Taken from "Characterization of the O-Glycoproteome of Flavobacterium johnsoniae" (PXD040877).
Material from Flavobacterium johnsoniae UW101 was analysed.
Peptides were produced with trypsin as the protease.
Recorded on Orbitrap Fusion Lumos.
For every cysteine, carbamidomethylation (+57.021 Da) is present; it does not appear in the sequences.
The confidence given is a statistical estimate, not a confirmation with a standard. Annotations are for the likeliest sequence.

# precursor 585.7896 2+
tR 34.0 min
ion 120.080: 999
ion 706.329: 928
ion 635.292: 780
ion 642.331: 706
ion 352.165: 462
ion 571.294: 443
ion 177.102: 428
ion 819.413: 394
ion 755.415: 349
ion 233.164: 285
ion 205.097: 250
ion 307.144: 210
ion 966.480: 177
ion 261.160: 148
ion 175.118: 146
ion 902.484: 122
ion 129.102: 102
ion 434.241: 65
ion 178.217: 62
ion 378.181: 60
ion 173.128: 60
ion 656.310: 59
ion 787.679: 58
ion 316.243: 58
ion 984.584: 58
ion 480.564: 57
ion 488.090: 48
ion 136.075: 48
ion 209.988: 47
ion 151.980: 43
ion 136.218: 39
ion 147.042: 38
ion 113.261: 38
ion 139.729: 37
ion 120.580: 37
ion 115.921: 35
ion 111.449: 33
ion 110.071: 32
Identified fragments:
120.080  immonium F
175.118  y1
177.102  a2
205.097  b2
233.164  int FL-CO
261.160  int FL
352.165  b3
571.294  y5-CH4SO
635.292  y5
642.331  y6-CH4SO
706.329  y6
755.415  y7-CH4SO
819.413  y7
902.484  y8-CH4SO
966.480  y8
Best candidate: GFFLAGM[Oxidation]QQR
Match confidence: 0.99
Alternatives: none in contention
PTMs: oxidation on M7 | Calculated monoisotopic mass: 1169.5652 Da | Share of listed intensity explained: 83% | Bonds covered: 5 of 9 | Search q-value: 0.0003 | From protein: Urease accessory protein UreH-like transmembrane domain-containing protein (Fjoh_2541, A5FGU5) | Position in protein: 65-74 | Precursor neutral mass: 1169.565 Da | Residues whose order the peaks leave open: G1-F2, G6-Q9